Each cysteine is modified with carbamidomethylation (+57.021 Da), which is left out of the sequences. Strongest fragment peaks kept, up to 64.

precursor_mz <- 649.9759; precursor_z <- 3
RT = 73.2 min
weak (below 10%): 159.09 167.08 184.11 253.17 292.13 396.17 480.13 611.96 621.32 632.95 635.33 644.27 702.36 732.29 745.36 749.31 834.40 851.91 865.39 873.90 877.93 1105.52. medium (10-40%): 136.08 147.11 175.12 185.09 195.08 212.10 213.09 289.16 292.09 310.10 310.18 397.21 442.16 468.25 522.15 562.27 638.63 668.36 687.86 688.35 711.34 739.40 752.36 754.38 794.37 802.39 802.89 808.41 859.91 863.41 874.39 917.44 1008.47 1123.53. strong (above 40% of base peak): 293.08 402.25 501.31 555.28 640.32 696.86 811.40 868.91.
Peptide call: NPDNDIRPW[+31.9898]CFVLNR
Certainty: 90%
Mods: dioxidation on W9 | Mass error: +0.1 ppm | Organism: Homo sapiens
Peak annotations: y10^2 (696.86), y3 (402.25), y12^2 (811.40), y13^2 (868.91), y4 (501.31), y9^2 (640.32), y6 (808.41), b2-NH3 (195.08), y1 (175.12), y8 (1123.53), y11^2 (754.38), y12-NH3^2 (802.89), y8^2 (562.27), b2 (212.10), int PDND (442.16), y10-NH3^2 (688.35), b3-NH3 (310.10), y13-H2O^2 (859.91), int PD (213.09), y14^2 (917.44), y2 (289.16), int PD-CO (185.09), y12-H2O^2 (802.39), int PDNDIR (711.34), y14^3 (611.96), a2 (184.11), immonium W (159.09), y11-H2O^2 (745.36)

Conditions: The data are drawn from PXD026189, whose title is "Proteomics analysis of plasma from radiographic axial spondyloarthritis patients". organism=Homo sapiens. Sample details: material: depleted plasma; treatment: adalimumab; clinical group: axial spondyloarthritis, non-responder. Protease: trypsin. Tandem mass spectra were obtained on Q Exactive HF.